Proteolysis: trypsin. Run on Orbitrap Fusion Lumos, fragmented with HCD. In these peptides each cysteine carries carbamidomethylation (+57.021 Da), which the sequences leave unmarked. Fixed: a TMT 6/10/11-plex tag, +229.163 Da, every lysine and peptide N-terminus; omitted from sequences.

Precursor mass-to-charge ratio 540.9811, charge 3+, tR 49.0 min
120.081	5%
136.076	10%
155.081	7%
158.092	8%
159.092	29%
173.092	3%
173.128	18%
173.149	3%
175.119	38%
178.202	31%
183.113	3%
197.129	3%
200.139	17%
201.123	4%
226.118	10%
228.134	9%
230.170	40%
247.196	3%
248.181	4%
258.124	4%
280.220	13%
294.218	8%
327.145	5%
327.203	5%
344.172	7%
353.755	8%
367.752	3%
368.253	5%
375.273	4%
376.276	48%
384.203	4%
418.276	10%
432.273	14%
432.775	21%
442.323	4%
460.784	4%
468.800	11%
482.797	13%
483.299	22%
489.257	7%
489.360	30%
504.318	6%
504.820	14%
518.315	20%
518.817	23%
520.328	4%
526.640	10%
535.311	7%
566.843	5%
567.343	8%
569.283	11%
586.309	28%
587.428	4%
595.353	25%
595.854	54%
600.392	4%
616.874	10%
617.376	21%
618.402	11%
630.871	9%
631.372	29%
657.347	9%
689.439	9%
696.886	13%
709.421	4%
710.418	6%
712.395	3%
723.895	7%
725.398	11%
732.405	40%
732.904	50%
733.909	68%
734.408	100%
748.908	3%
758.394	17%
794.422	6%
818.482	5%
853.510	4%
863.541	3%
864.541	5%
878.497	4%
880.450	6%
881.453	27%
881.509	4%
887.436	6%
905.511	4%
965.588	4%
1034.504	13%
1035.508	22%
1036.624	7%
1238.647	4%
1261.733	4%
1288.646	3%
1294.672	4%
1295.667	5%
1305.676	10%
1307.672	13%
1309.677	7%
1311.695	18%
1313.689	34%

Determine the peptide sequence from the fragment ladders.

The precursor is at m/z 540.9811, its charge is 3+, and its neutral mass is 1619.921 Da.

We read the y series from the C-terminus, starting from water plus a proton (19.018):
y1 175.119: +156.101 = R
y ion 489.257: +314.138 = a gap that could be Q + W
y ion 586.309: +97.052 = P
y ion 657.347: +71.038 = A
y ion 758.394: +101.047 = T
y ion 887.436: +129.042 = E
y ion 1034.504: +147.068 = F
Final y -> MH+: 586.42 = K(+229.16) with the terminal +229.16

Take a proton (1.007) as the start and read the b series from the N-terminus:
b1 587.428: +586.421 = K(+229.16) with the terminal +229.16
b3 863.541: +276.113 = a gap that could be E + F

Combined: KFETAP[314.138 Da]R. These steps give only the mass of each gap.

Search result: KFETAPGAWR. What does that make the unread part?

Gap 314.138 -> GAW (314.138)
Total: 1619.919 Da calculated, 1619.921 Da from the precursor.

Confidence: high
Identified fragments:
m/z 230.170: intact tag
m/z 175.119: y1
m/z 159.092: Imm-W
m/z 586.309: y5
m/z 595.353: b7(2+)
m/z 518.817: b5(2+) iso1
m/z 518.315: b5(2+)
m/z 758.394: y7
m/z 432.273: b3(2+)
m/z 482.797: b4(2+)
m/z 1034.504: y9
m/z 569.283: y5-17
m/z 226.118: internal APG
m/z 630.871: b8(2+)
m/z 657.347: y6
m/z 294.218: b1(2+)
m/z 158.092: y1-17
m/z 344.172: y2-17
m/z 489.257: y4
m/z 887.436: y8
m/z 566.843: b6(2+)
m/z 120.081: Imm-F
m/z 587.428: b1
m/z 863.541: b3
m/z 367.752: b2(2+)